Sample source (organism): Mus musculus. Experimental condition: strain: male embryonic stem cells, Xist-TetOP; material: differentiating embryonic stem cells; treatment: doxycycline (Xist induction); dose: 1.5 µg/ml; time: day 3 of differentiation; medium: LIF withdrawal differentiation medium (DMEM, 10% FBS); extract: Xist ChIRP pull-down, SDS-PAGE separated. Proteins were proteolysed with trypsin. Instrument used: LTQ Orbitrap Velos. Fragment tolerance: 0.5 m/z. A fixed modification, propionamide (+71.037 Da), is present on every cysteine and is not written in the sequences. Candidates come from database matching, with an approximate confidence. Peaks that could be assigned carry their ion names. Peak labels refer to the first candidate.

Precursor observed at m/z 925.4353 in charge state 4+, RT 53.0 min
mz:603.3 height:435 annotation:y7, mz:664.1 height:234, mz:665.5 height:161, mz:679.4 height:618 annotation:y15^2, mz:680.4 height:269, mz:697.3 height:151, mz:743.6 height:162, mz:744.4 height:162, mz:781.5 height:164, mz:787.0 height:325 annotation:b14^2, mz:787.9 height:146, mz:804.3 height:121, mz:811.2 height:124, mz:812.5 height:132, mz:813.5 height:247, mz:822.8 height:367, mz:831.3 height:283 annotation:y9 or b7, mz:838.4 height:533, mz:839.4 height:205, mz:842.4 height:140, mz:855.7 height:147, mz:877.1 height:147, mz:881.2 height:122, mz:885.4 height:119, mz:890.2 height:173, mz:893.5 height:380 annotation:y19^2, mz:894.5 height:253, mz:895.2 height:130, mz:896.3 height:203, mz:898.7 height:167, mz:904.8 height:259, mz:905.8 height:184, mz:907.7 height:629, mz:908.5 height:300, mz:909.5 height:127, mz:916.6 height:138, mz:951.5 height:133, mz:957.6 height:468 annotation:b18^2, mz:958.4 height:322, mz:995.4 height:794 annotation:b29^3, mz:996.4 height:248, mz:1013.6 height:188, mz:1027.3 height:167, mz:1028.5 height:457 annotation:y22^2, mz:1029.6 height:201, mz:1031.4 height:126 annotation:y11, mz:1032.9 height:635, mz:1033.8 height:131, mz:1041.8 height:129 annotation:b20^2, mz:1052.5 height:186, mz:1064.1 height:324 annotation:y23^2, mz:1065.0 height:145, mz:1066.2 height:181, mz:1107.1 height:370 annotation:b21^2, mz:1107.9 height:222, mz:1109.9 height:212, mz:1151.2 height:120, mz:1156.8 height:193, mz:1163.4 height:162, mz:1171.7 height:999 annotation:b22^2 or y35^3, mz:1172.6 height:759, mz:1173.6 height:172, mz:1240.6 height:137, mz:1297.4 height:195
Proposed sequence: ADLM[Oxidation]DRLQAALDNEAGGRPAMEPGN[Deamidated]GSLDLGGDAAGR
Assignment confidence: favoured
Observed mass: 3697.712 Da